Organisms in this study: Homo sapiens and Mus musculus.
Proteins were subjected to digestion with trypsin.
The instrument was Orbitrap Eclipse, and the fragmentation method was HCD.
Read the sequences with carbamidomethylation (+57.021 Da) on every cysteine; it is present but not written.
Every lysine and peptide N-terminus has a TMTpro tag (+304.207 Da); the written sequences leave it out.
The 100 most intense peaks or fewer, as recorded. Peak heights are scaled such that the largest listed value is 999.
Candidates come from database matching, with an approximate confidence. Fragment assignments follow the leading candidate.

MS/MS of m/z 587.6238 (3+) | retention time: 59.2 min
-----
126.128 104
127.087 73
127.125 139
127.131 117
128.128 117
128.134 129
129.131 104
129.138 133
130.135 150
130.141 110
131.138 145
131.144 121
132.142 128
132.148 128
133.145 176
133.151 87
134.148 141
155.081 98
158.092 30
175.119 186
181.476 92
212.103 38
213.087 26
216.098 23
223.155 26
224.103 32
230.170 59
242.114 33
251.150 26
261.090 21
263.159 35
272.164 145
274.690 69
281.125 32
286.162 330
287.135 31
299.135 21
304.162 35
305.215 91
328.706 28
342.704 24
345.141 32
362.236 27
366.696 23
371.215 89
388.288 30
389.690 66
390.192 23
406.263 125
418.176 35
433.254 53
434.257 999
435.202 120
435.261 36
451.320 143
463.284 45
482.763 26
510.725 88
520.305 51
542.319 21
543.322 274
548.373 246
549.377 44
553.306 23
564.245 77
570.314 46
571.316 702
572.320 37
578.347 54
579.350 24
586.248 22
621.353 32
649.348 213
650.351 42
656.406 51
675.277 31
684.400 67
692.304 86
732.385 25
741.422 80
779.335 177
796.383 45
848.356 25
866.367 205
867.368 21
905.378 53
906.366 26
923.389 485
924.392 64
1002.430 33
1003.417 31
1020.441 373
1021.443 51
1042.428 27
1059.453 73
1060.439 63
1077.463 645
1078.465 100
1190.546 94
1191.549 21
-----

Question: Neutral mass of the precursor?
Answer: The neutral mass is 1759.850 Da, from (m/z − 1.00728) × 3.

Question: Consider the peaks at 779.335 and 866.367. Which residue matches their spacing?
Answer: A residue mass of 87.032, that of serine (S), matches the observed gap of 87.032.

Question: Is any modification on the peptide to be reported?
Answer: None to report.

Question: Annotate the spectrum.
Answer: 126.128 (tag reporter) | 127.087 (int(GP-CO)) | 127.125 (tag reporter) | 127.131 (tag reporter) | 128.128 (tag reporter) | 128.134 (tag reporter) | 129.131 (tag reporter) | 129.138 (tag reporter) | 130.135 (tag reporter) | 130.141 (tag reporter) | 131.138 (tag reporter) | 131.144 (tag reporter) | 132.142 (tag reporter) | 132.148 (tag reporter) | 133.145 (tag reporter) | 133.151 (tag reporter) | 134.148 (tag reporter) | 155.081 (int(GP)) | 158.092 (y1-NH3) | 175.119 (y1) | 212.103 (int(GPG)) | 216.098 (int(SQ)) | 223.155 (int(HL-CO)) | 224.103 (int(PGS-H2O)) | 242.114 (int(PGS)) | 251.150 (int(HL)) | 261.090 (int(EM)) | 286.162 (b2++) | 287.135 (y2-NH3) | 299.135 (int(GPGS)) | 304.162 (y2) | 305.215 (whole tag) | 342.704 (b3++) | 345.141 (int(SQE)) | 371.215 (b4++) | 406.263 (a1) | 418.176 (y3-NH3) | 434.257 (b1) | 435.202 (y3) | 435.261 (b1 isotope) | 482.763 (b7-H2O++) | 510.725 (y9++) | 543.322 (a2) | 553.306 (b2-H2O) | 564.245 (y4) | 571.316 (b2) | 572.320 (b2 isotope) | 586.248 (int(PGSSQE)) | 656.406 (a3) | 675.277 (y5-NH3) | 684.400 (b3) | 692.304 (y5) | 741.422 (b4) | 779.335 (y6) | 848.356 (y7-H2O) | 866.367 (y7) | 867.368 (y7 isotope) | 905.378 (y8-H2O) | 906.366 (y8-NH3) | 923.389 (y8) | 924.392 (y8 isotope) | 1002.430 (y9-H2O) | 1003.417 (y9-NH3) | 1020.441 (y9) | 1021.443 (y9 isotope) | 1059.453 (y10-H2O) | 1060.439 (y10-NH3) | 1077.463 (y10) | 1078.465 (y10 isotope) | 1190.546 (y11) | 1191.549 (y11 isotope)

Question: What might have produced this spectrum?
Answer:
1. EHLGPGSSQEMER 99%